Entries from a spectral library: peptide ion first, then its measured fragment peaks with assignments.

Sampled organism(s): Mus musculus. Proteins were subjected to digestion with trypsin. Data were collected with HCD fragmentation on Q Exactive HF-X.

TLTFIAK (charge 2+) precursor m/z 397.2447
[101.07 63] [102.06 123] [103.05 33] [104.05 97] [110.07 86] [115.09 24]
[119.05 20] [120.08 1000] [imm(F)] [124.11 24] [127.09 31] [129.07 25] [129.10 305] [y1-18]
[130.07 69] [130.09 107] [y1-17] [132.08 106] [133.06 88] [136.08 165] [143.12 32]
[147.11 183] [y1] [155.08 29] [159.09 349] [160.08 32] [162.09 36] [169.13 286]
[170.06 335] [173.09 51] [175.12 96] [186.13 51] [187.09 49] [187.14 251] [a2]
[197.13 168] [b2-18] [200.14 33] [y2-18] [201.09 29] [202.08 48] [207.11 229] [213.14 41]
[215.14 188] [b2] [217.14 163] [218.15 35] [y2] [219.08 21] [225.12 195] [227.07 33]
[228.14 19] [229.13 34] [235.11 70] [241.13 185] [242.19 40] [243.13 34]
[244.09 109] [245.13 39] [246.16 26] [247.08 37] [249.12 38] [251.15 24]
[258.16 201] [269.13 47] [275.21 81] [294.18 22] [303.94 33] [308.16 583]
[314.17 37] [315.17 86] [326.17 162] [331.24 24] [y3] [333.19 151] [349.15 23]
[351.20 87] [357.18 19] [360.16 21] [362.21 32] [375.13 40] [377.19 27]
[388.29 34] [388.69 63] [393.22 244] [406.26 35] [406.75 78] [414.22 20]
[446.28 51] [459.33 105] [472.77 47] [488.22 31] [490.24 23] [501.25 21]
[508.25 440] [520.28 28] [538.29 46] [543.30 25] [560.32 126] [570.36 33]
[579.35 112] [y5] [588.37 111] [589.39 32] [607.32 318] [630.33 23] [647.35 366]
[662.33 42] [701.46 122] [812.49 25] [829.52 25]
P(correct): 90%

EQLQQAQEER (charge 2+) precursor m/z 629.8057
[102.06 172] [a1] [112.05 164] [118.27 166] [119.38 156] [121.84 134] [129.07 283]
[129.10 462] [147.08 219] [157.10 153] [159.08 178] [175.12 395] [y1] [185.09 146]
[215.68 648] [215.71 858] [215.74 183] [217.09 356] [217.11 272] [240.10 716] [b2-18]
[241.08 167] [b2-17] [242.15 262] [int QL] [253.17 140] [258.11 648] [b2] [303.93 970] [304.17 206] [y2]
[309.42 142] [353.18 445] [b3-18] [424.02 171] [433.21 310] [y3] [480.67 172] [481.24 228] [b4-18]
[500.22 163] [561.26 474] [y4] [632.30 861] [y5] [716.36 216] [719.00 148] [760.35 1000] [y6]
[836.36 181] [847.39 182] [888.42 648] [y7] [1001.50 577] [y8]
P(correct): 99%

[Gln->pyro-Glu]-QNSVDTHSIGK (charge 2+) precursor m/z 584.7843
[101.07 61] [imm(Q)] [102.06 155] [110.07 73] [imm(H)] [112.09 33] [127.10 31] [129.10 232] [y1-18]
[130.09 49] [y1-17] [147.11 78] [y1] [155.08 26] [157.11 26] [171.08 61] [175.12 236]
[186.12 57] [y2-18] [204.13 229] [y2] [209.06 168] [b2-17] [216.24 164] [226.08 234] [b2] [230.08 30]
[239.11 25] [241.08 44] [254.16 34] [268.09 40] [278.08 32] [290.15 34]
[295.10 142] [b3-18] [303.21 43] [303.91 42] [303.95 57] [313.11 137] [b3] [315.17 29]
[316.19 30] [317.22 57] [y3] [318.11 25] [325.20 28] [331.22 139] [338.18 52] [int HSI]
[349.15 38] [358.66 42] [366.18 74] [367.16 73] [379.19 25] [y7(2+)] [380.71 41]
[391.18 33] [394.17 77] [b4-18] [395.16 31] [b4-17] [404.25 143] [y4] [423.18 54] [428.73 50] [y8(2+)]
[438.74 87] [445.23 33] [450.28 68] [454.24 62] [470.74 91] [472.25 26] [y9(2+)]
[487.70 30] [518.24 26] [521.32 133] [536.25 62] [541.31 70] [y5] [544.25 27]
[544.76 29] [553.27 1000] [557.27 37] [557.60 47] [563.27 138] [563.61 126]
[563.94 72] [567.27 84] [569.27 143] [575.78 119] [precursor-18(2+)] [576.27 333] [precursor-17(2+)] [578.60 42]
[611.28 30] [624.35 28] [y6-18] [632.35 44] [642.36 123] [y6] [649.38 113] [652.31 32]
[663.32 40] [682.35 55] [716.30 45] [739.38 47] [y7-18] [746.36 27] [757.39 330] [y7]
[765.31 39] [b7] [778.42 146] [781.34 44] [835.34 29] [b8-17] [839.33 28] [844.42 84]
[845.36 83] [852.34 38] [b8] [856.46 96] [y8] [907.46 56] [910.38 26] [931.47 28]
[943.49 102] [y9] [944.48 33] [974.39 49] [1022.47 34] [b10]
P(correct): 99%

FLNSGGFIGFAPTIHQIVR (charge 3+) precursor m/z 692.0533
[110.07 86] [imm(H)] [120.08 1000] [imm(F)] [129.10 120] [130.07 78] [136.08 81] [147.11 47]
[156.08 129] [159.09 221] [171.11 39] [int IG] [174.09 39] [int NS-28] [175.12 188] [y1] [183.11 50]
[200.14 76] [int LN-28] [201.12 779] [202.08 122] [int NS] [205.10 60] [int GF] [228.13 55] [int LN] [229.12 275]
[233.17 728] [a2] [255.15 155] [261.16 312] [b2] [262.12 50] [int GGF] [262.15 187] [272.18 465]
[274.19 42] [y2] [276.14 42] [int GFA] [300.17 134] [303.91 57] [303.96 38] [316.13 56] [int NSGG]
[318.18 40] [y5-17(2+)] [321.16 41] [326.18 89] [341.22 59] [int QIV] [344.15 90] [349.15 69] [int SGGF]
[357.19 37] [b3-18] [375.20 75] [b3] [375.24 70] [385.15 85] [418.17 50] [435.20 49]
[439.27 45] [446.17 69] [459.17 82] [462.24 50] [b4] [463.19 58] [482.29 311] [y8(2+)]
[484.22 68] [515.33 82] [y4] [517.81 99] [y9(2+)] [531.26 38] [540.31 114] [559.25 56] [b6-17]
[561.32 84] [562.32 72] [619.85 181] [y11(2+)] [639.40 57] [648.35 292] [652.39 174] [y5]
[676.40 123] [y12(2+)] [683.85 79] [688.87 74] [724.38 203] [750.42 66] [759.38 42]
[765.47 46] [y6] [767.45 38] [776.40 164] [777.41 238] [778.43 85] [801.42 68]
[806.95 74] [y15(2+)] [834.41 48] [850.47 62] [y16(2+)] [851.46 38] [853.50 46] [866.52 46] [y7]
[891.46 45] [898.48 99] [y17-18(2+)] [900.48 83] [907.49 107] [y17(2+)] [907.99 130] [y17(2+)+i] [923.47 83]
[924.48 206] [929.48 45] [948.47 41] [963.57 705] [y8] [1034.61 249] [y9] [1036.57 53]
[1038.51 48] [1039.50 227] [1084.55 391] [1153.52 80] [1154.53 409] [1181.68 95] [y10]
[1197.63 67] [1238.70 319] [y11] [1351.80 65] [y12] [1352.78 63]
P(correct): 90%

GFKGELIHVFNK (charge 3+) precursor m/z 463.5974
[101.07 45] [102.06 100] [imm(E)] [104.05 218] [110.07 246] [imm(H)] [115.09 64] [120.08 268] [imm(F)]
[129.07 32] [129.10 1000] [y1-18] [130.09 196] [y1-17] [133.06 31] [136.08 100] [141.07 103]
[143.08 31] [143.12 44] [147.11 335] [y1] [155.08 461] [159.08 68] [172.12 50]
[173.09 160] [177.10 249] [a2] [183.08 225] [183.15 54] [185.16 35] [187.07 131]
[201.09 44] [201.12 80] [211.14 38] [217.14 130] [226.12 138] [229.12 39]
[237.13 38] [239.15 62] [240.13 80] [244.13 39] [y2-17] [254.11 64] [257.16 268]
[258.14 487] [261.16 73] [y2] [275.17 376] [278.15 53] [300.16 50] [int GEL] [303.95 45]
[322.68 98] [y5(2+)] [323.13 82] [341.15 31] [355.16 46] [362.18 30] [369.14 117]
[373.18 33] [385.22 38] [386.74 36] [387.24 43] [389.89 58] [390.20 88]
[395.56 30] [y10(3+)] [400.26 51] [408.23 92] [y3] [428.25 34] [int KGEL] [441.75 69] [b8(2+)] [444.25 109]
[444.75 113] [455.76 35] [491.28 31] [b9(2+)] [498.31 64] [500.79 191] [501.30 247]
[503.28 37] [507.29 91] [y4] [510.24 31] [515.24 50] [528.80 124] [y9(2+)] [541.34 32]
[549.80 60] [558.31 243] [558.81 356] [571.29 32] [572.76 43] [584.82 45]
[585.32 76] [592.84 90] [y10(2+)] [593.83 184] [594.33 299] [613.33 136] [b11-17(2+)] [629.31 35]
[629.83 38] [632.34 85] [b6] [644.36 110] [y5] [657.31 38] [715.43 57] [726.42 208]
[745.43 54] [b7] [753.36 46] [754.35 31] [757.43 36] [y6] [772.34 34] [797.45 48]
[841.44 201] [901.38 56] [912.48 188] [1041.54 34]
P(correct): 99%